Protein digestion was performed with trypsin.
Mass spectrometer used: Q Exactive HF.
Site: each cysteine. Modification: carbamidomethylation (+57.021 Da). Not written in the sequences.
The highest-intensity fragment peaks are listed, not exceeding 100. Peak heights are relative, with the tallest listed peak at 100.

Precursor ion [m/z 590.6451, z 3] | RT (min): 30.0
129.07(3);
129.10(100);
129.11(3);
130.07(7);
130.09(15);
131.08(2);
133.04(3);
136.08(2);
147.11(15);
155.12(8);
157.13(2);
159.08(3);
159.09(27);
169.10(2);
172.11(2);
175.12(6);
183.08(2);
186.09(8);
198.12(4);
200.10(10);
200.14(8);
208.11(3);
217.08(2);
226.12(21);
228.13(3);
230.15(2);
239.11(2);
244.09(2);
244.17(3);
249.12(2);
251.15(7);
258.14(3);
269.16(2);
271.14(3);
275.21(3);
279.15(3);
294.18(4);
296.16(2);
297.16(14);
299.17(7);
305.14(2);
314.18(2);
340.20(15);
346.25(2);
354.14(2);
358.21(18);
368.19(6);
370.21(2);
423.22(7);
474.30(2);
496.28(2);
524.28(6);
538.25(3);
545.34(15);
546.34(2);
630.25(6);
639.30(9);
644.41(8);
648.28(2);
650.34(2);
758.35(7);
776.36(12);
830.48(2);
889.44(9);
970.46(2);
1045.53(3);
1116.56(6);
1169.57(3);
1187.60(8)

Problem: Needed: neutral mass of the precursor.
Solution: Evaluating 3 × (m/z − 1.00728) gives 1768.913 Da.

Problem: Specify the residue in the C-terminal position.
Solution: Lysine (K).

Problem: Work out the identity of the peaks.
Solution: 129.10 y1-H2O+; 130.09 y1-NH3+; 131.08 a2+; 147.11 y1+; 159.08 b2+; 200.10 int(AAG); 228.13 b5++; 258.14 y2-H2O+; 269.16 b3-H2O+; 271.14 int(QAA); 297.16 int(APQ); 299.17 int(AAGV); 340.20 b4-H2O+; 354.14 int(HTD); 358.21 b4+; 368.19 int(APQA); 423.22 y3+; 538.25 y4+; 639.30 y5+; 758.35 y6-H2O+; 776.36 y6+; 889.44 y7+; 1045.53 y9+; 1116.56 y10+; 1187.60 y11+

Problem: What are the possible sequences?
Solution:
1) GTKAPQAAGVIHTDFEK | high, 99%

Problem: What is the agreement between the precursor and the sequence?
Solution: With a calculated m/z of 590.6442, the error comes to +1.5 ppm.

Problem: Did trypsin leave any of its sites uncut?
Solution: After K3; 1 in total.